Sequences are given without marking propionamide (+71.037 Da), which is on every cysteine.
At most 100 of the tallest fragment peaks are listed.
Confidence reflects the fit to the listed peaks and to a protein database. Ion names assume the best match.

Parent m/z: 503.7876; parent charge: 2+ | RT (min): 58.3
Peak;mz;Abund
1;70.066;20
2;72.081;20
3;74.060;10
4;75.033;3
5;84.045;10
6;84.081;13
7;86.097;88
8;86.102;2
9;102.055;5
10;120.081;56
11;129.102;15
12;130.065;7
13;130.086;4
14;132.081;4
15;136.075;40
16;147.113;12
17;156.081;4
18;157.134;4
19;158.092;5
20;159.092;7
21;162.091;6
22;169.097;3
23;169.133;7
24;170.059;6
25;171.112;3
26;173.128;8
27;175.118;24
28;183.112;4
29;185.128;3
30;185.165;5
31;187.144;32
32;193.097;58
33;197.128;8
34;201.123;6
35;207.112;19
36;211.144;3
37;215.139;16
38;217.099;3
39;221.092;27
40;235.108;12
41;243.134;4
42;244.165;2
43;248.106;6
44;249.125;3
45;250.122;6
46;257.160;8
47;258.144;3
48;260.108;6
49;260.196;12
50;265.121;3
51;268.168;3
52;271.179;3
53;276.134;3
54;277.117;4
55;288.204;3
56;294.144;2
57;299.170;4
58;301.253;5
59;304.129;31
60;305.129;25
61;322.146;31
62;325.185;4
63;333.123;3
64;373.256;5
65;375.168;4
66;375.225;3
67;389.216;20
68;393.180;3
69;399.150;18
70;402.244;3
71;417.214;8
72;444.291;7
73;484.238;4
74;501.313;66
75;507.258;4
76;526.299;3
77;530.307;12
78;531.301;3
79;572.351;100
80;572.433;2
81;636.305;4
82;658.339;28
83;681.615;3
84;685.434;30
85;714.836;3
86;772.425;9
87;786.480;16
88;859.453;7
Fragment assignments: immonium V (72.081) | immonium T (74.060) | immonium L/I (86.097) | immonium Y (136.075) | internal LA-CO (157.134) | y1-NH3 (158.092) | internal AV (171.112) | y1 (175.118) | internal LA (185.128) | internal TL-CO (187.144) | a2 (193.097) | internal TL-H2O (197.128) | internal TL (215.139) | b2 (221.092) | y2-NH3 (257.160) | a3 (294.144) | internal AGAV (299.170) | b3-H2O (304.129) | y3 (373.256) | b4-H2O (417.214) | y4 (444.291) | y5 (501.313) | y6 (572.351) | y7 (685.434) | y8 (786.480)
Proposed peptide: GYTLAGAVVR (confidence 99%)
Mods: none; Calculated monoisotopic mass: 1005.5607 Da; Intensity explained: 55%; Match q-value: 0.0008; Neutral mass: 1005.561 Da

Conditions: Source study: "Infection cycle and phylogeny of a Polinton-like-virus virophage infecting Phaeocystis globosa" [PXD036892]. Viral lysates: SDS lysis, SDS-PAGE and in-gel trypsin digestion, 60 min gradient. Cells: SDS lysis, bead beating and sonication, S-Trap in-solution trypsin digestion, 120 min gradient. Nano-LC-MS/MS on Q Exactive Plus or HF, positive mode, data-dependent HCD. Experimental condition: method: Q Exactive HF. Digestion protease: trypsin. Tandem mass spectra were obtained by HCD.